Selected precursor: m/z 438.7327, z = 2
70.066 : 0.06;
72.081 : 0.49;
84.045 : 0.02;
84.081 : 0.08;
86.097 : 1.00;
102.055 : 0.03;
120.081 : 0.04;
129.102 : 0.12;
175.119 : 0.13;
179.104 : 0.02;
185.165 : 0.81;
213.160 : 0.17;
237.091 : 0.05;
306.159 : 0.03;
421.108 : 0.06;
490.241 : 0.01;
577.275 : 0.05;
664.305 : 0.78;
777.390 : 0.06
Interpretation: VISSWER 0.99
PTMs: none
Precursor mass error: +0.8 ppm
Intensity explained: 89%
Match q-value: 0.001
Neutral mass: 875.451 Da
Ion assignments: 72.081 = V immonium, 84.045 = E-H2O immonium, 86.097 = L/I immonium, 102.055 = E immonium, 175.119 = y1, 185.165 = a2, 213.160 = b2, 490.241 = y3, 577.275 = y4, 664.305 = y5, 777.390 = y6

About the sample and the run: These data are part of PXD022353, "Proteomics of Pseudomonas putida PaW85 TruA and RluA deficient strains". Taxonomy: Pseudomonas putida KT2440. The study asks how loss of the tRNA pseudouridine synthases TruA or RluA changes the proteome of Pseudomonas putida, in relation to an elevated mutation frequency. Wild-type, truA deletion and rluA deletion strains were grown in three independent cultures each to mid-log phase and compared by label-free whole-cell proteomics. Recorded for this sample: strain: PaW85 (KT2440 isogenic); material: whole cells; genotype: wild type; medium: M9 glucose + casamino acids; time: mid-log phase. Proteins were cut into peptides with trypsin. Mass spectrometer: LTQ Orbitrap XL.